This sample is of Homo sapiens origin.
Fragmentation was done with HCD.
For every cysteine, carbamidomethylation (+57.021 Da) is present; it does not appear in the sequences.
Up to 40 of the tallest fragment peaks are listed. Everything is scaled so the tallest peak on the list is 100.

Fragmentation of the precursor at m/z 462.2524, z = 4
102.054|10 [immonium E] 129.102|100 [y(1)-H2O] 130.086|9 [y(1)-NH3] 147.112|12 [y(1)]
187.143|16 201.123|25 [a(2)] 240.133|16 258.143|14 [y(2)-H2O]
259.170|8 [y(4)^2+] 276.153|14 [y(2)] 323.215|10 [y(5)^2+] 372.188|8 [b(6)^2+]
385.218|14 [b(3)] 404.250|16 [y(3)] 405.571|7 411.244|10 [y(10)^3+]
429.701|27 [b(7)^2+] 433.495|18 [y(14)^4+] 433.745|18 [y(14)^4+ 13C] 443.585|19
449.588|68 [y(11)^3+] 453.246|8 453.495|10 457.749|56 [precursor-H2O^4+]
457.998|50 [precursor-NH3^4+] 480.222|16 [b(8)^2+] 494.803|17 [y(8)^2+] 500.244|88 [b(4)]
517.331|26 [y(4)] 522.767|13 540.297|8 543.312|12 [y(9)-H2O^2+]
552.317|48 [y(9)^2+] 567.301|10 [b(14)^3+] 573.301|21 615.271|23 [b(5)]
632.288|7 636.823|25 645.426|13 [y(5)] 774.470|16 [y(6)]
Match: DLRDDKDTIEKLKEK (confidence 0.99)
Modifications: none
Chemical formula: C78H136N22O29
Calculated mass: 1844.9844 Da
Bond coverage: 13 of 14
Measured neutral mass: 1844.980 Da
Stretches of unproven order: L2-R3